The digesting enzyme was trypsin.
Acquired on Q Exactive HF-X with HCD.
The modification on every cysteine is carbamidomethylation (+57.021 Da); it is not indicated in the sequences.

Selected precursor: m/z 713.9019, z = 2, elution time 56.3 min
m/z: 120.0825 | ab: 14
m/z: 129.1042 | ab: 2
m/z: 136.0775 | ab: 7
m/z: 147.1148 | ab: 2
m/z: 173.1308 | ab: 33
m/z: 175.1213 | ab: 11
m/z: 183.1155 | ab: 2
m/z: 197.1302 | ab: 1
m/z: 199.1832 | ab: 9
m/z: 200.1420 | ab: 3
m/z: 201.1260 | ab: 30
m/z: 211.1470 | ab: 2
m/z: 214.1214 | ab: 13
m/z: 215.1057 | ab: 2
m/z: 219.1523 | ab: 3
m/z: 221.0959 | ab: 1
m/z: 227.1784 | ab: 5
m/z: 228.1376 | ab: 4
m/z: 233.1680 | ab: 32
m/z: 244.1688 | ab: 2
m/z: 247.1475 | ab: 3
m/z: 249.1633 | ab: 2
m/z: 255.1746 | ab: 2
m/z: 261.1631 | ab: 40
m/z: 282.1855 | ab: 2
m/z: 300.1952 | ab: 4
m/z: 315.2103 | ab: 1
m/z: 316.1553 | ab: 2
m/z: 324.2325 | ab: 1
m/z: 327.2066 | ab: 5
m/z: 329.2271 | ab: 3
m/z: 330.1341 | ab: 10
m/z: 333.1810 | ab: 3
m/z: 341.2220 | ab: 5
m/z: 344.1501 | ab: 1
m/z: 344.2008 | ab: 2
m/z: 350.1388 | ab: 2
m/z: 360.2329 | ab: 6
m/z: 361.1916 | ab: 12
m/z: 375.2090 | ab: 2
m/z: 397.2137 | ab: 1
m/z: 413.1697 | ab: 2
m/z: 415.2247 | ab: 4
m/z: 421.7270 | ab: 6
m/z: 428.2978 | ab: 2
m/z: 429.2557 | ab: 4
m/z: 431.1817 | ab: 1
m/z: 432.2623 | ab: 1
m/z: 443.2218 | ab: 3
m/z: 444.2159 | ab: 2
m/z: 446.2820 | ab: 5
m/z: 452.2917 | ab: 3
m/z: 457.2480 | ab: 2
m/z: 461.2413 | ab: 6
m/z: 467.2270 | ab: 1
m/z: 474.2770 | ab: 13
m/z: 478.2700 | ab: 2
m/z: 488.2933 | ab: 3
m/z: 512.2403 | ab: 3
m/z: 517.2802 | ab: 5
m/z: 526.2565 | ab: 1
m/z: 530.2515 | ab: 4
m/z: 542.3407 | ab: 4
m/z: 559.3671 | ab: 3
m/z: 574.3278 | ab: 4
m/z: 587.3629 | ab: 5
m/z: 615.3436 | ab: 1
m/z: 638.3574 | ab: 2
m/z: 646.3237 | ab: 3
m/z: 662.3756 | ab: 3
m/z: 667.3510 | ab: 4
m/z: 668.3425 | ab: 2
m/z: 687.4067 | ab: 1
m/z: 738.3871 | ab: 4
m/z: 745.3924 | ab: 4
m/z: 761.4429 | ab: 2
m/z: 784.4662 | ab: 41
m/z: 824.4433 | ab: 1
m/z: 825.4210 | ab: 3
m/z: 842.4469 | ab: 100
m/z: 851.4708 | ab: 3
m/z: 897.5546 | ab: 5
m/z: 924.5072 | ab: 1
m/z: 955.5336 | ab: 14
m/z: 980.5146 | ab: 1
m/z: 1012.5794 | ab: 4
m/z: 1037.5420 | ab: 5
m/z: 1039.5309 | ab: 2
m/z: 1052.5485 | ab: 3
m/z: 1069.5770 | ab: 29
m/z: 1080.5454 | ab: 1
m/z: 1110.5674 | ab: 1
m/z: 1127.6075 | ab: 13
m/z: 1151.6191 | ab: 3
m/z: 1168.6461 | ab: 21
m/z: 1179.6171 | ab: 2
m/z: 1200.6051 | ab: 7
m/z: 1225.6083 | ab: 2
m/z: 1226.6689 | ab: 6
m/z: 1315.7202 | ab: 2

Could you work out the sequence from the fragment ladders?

Precursor m/z = 713.9019, charge = 2+, neutral mass = 1425.789 Da.

y ions in order from the C-terminus, measured from water plus a proton (19.018):
y1 147.1148: +128.0970 = K
y 333.1810: +186.0662 = a gap that may be W, or A + D, or E + G (this step gives no order)
y 461.2413: +128.0603 = Q
y 574.3278: +113.0865 = L/I
y 687.4067: +113.0789 = L/I
y 784.4662: +97.0595 = P
y 897.5546: +113.0884 = L/I
y 1012.5794: +115.0248 = D
y 1127.6075: +115.0281 = D
y 1226.6689: +99.0614 = V
MH+ - last y ion: 200.13 = a gap that may be L/I + S, or T + V (this step gives no order)

b series read N-terminus first; origin at a proton (1.007):
b2 201.1260: +200.1187 = a gap that may be L/I + S, or T + V (this step gives no order)
b3 300.1952: +99.0692 = V
b4 415.2247: +115.0295 = D
b5 530.2515: +115.0268 = D

Result: {200.1187}VDDLPLLQ{186.0662}K, incomplete where a mass is shown. L = Leu or Ile.

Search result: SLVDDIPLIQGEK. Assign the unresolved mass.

- SL: calculated 200.116, observed 200.1187
- GE: calculated 186.064, observed 186.0662
Its calculated mass is 1425.772 Da, and the precursor gives 1425.789.

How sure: 99%
Annotated peaks: {"y1-18": 129.1042, "y1": 147.1148, "a2": 173.1308, "b2-18": 183.1155, "b2": 201.1260, "b3-18": 282.1855, "b3": 300.1952, "y3-17": 316.1553, "internal-IPL": 324.2325, "internal-VDD": 330.1341, "y3": 333.1810, "internal-DDI": 344.1501, "b4-18": 397.2137, "b4": 415.2247, "internal-LVDD": 443.2218, "y4-17": 444.2159, "internal-PLIQ": 452.2917, "y4": 461.2413, "b5-18": 512.2403, "b5": 530.2515, "y5": 574.3278, "internal-PLIQGE": 638.3574, "y6": 687.4067, "y7": 784.4662, "y8": 897.5546, "y9": 1012.5794, "y10": 1127.6075, "y11": 1226.6689}
Looks chimeric with: LLYGELASLYER, charge 2, m/z 713.89; its peaks: y1 175.1213, b2 227.1784, y3 467.2270, y5 667.3510, y6 738.3871, y7 851.4708, y8 980.5146, y9 1037.5420, y10 1200.6051